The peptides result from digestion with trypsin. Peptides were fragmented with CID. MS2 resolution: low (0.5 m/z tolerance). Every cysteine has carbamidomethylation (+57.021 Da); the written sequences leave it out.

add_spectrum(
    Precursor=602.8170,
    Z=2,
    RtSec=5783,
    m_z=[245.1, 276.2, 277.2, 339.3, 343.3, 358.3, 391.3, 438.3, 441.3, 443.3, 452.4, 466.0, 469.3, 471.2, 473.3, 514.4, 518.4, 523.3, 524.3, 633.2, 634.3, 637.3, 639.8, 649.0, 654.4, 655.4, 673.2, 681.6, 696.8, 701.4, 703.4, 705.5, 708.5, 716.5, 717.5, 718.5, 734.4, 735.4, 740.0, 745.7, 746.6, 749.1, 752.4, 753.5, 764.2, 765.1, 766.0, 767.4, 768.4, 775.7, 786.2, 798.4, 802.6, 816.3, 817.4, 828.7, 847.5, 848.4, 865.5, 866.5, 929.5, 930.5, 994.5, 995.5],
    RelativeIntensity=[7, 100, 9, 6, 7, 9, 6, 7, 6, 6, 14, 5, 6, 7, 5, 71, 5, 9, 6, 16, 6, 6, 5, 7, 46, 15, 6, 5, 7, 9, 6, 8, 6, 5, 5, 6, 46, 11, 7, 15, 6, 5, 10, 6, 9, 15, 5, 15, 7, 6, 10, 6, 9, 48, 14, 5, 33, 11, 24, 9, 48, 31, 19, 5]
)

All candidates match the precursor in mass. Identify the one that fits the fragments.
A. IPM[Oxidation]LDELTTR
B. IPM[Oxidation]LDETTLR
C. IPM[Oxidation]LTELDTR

C, namely IPM[Oxidation]LTELDTR.

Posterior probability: 99%
Fragment ions: y2 = 276.2, y3 = 391.3, y5 = 633.2, y6 = 734.4, y7 = 847.5, y8 = 994.5, b3 = 358.3, b4 = 471.2, b6 = 701.4, b8 = 929.5, a4 = 443.3, y5 13C = 634.3, y6 13C = 735.4, y7 13C = 848.4, b8 13C = 930.5, y8 13C = 995.5